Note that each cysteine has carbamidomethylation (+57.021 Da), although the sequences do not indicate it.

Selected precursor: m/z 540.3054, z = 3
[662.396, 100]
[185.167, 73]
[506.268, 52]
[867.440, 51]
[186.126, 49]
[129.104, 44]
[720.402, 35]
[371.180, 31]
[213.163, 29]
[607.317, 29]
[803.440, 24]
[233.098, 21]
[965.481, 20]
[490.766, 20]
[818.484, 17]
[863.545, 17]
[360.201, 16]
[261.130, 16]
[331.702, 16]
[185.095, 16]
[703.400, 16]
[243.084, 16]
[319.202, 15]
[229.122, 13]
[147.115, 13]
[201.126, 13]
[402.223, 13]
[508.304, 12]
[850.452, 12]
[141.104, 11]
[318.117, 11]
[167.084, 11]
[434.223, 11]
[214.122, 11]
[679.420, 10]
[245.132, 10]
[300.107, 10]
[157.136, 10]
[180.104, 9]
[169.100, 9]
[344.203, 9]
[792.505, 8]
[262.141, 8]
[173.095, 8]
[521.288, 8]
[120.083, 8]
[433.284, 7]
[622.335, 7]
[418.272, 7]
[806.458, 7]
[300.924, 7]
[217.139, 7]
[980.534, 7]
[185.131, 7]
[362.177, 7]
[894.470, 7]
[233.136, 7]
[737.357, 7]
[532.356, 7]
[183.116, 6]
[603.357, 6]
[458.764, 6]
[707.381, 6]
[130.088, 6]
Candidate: NVAEDGGIALFVGTKK
Match confidence: 99%
PTMs: none
Monoisotopic mass: 1617.8726 Da
Mass error: +13.4 ppm
Share of listed intensity explained: 29%
Bonds covered: 8 of 15
From protein: Small ribosomal subunit protein uS2 (rpsB, A0A2R7ZZQ9)
Location: 59-74
Stretches of unproven order: N1-V2, A3-E4, D5-I8, G13-K15
Peak identities:
ion	m/z
immonium F	120.08
y1-H2O	129.10
y1-NH3	130.09
y1	147.12
a2	186.13
b2	214.12
y6-NH3++	331.70
y4	433.28
y5	532.36
y12++	603.36
y6-NH3	662.40
y6	679.42
y14++	703.40
y7	792.51
y8	863.55
Further peaks fit a co-eluting peptide: VLM[Oxidation]ITPFDK/2 at m/z 540.30, with b2 213.16, y2 262.14, b3 360.20, y4 506.27, y5 607.32, y6 720.40, y7 867.44

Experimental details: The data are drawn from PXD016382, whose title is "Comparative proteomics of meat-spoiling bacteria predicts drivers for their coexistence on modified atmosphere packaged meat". Sample details: material: bacterial cells; medium: meat simulation medium; time: exponential growth phase. Proteins were proteolysed with trypsin. Tandem mass spectra were obtained on Q Exactive HF-X by means of HCD fragmentation.